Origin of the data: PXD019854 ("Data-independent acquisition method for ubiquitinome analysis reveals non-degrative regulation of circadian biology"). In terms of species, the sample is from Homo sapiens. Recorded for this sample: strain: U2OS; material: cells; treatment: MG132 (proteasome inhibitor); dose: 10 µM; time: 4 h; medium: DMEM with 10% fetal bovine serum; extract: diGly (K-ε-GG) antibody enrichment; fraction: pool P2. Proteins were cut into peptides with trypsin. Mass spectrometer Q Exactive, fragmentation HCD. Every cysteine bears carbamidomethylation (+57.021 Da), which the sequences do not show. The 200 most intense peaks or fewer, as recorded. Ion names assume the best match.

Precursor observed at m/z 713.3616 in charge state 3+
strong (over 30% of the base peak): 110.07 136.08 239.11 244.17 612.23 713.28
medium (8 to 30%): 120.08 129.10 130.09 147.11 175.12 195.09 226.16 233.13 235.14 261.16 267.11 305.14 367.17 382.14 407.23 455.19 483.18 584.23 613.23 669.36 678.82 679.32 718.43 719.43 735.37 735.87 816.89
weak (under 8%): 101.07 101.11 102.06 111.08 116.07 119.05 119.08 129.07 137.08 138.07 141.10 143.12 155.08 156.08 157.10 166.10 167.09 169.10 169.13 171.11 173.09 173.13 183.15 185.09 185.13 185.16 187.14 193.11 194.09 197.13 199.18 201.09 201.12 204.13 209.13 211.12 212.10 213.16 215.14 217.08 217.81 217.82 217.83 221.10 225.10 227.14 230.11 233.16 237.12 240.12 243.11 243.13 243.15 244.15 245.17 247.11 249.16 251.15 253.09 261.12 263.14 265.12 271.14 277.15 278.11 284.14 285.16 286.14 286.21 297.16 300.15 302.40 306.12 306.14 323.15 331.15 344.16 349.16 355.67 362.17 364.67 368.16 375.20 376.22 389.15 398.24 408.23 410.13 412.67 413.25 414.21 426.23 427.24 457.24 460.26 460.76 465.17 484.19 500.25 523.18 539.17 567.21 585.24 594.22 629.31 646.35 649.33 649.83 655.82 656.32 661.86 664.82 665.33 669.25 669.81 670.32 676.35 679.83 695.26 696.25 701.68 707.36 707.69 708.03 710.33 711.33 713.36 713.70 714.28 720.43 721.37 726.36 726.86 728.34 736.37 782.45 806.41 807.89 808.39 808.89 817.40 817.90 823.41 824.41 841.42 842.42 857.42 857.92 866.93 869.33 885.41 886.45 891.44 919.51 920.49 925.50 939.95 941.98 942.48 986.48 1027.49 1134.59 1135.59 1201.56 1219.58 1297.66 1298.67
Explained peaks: 147.11 (y_1 +K) | 244.17 (y_2 +P) | 407.23 (y_3 +Y) | 669.36 (y_5 +YV) | 782.45 (y_6 +L) | 919.51 (y_7 +H) | 460.26 (y_7++) | 1134.59 (y_9 +TN) | 1297.66 (y_10 +Y) | 649.33 (y_10++) | 886.45 (y_14++) | 239.11 (b_2 +HT) | 367.17 (b_3 +Q) | 728.34 (b_6 +PYT) | 364.67 (b_6++) | 841.42 (b_7 +I) | 1219.58 (b_10 +YTN) | 678.82 (b_11++ +H) | 735.37 (b_12++ +L) | 816.89 (b_13++ +Y) | 129.10 (y_1-H2O) | 130.09 (y_1-NH3) | 226.16 (y_2-H2O) | 227.14 (y_2-NH3) | 941.98 (y_15-NH3++) | 221.10 (b_2-H2O) | 349.16 (b_3-H2O) | 710.33 (b_6-H2O) | 355.67 (b_6-H2O++) | 823.41 (b_7-H2O) | 986.48 (b_8-H2O) | 1201.56 (b_10-H2O) | 669.81 (b_11-H2O++) | 726.36 (b_12-H2O++) | 726.86 (b_12-NH3++) | 807.89 (b_13-H2O++) | 857.42 (b_14-H2O++) | 857.92 (b_14-NH3++) | 211.12 (a_2) | 707.36 (precursor-H2O+++) | 707.69 (precursor-NH3+++) | 713.36 (precursor+++) | 187.14 (int TI-CO) | 197.13 (int TI-H2O) | 212.10 (int TQ-H2O) | 215.14 (int TI) | 230.11 (int TQ) | 233.13 (int PY-CO) | 235.14 (int YV-CO) | 237.12 (int YT-CO) | 247.11 (int YT-H2O) | 249.16 (int IY-CO) | 251.15 (int HL) | 261.12 (int PY) | 263.14 (int YV) | 265.12 (int YT) | 277.15 (int IY) | 344.16 (int PYT-H2O) | 362.17 (int PYT) | 376.22 (int LYV) | 414.21 (int HLY) | 101.07 (Imm-Q) | 101.11 (Imm-K) | 110.07 (Imm-H) | 136.08 (Imm-Y) | 111.08 (Imm-H isotope) | 137.08 (Imm-Y isotope) | 240.12 (b_2 isotope) | 245.17 (y_2 isotope) | 408.23 (y_3 isotope) | 460.76 (y_7++ isotope) | 649.83 (y_10++ isotope) | 670.32 (b_11-H2O++ isotope) | 679.32 (b_11++ isotope) | 679.83 (b_11++ 2nd isotope) | 708.03 (precursor-NH3+++ isotope) | 711.33 (b_6-H2O isotope) | 713.70 (precursor+++ isotope) | 735.87 (b_12++ isotope) | 736.37 (b_12++ 2nd isotope) | 808.39 (b_13-H2O++ isotope) | 808.89 (b_13-H2O++ 2nd isotope) | 817.40 (b_13++ isotope) | 817.90 (b_13++ 2nd isotope) | 824.41 (b_7-H2O isotope) | 842.42 (b_7 isotope) | 942.48 (y_15-NH3++ isotope) | 1135.59 (y_9 isotope) | 1298.67 (y_10 isotope)
Candidate: HTQPYTIYTNHLYVYPK
Certainty: 0.99
Runners-up: none in contention
Mods: none
Molecular formula: C102H144N24O27
Backbone bonds with an ion: 12 of 16
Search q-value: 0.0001
Protein match: Dedicator of cytokinesis protein 9 (DOCK9, Q9BZ29)
Position in protein: 632-648
Protein's organism: Homo sapiens
Neutral mass: 2137.063 Da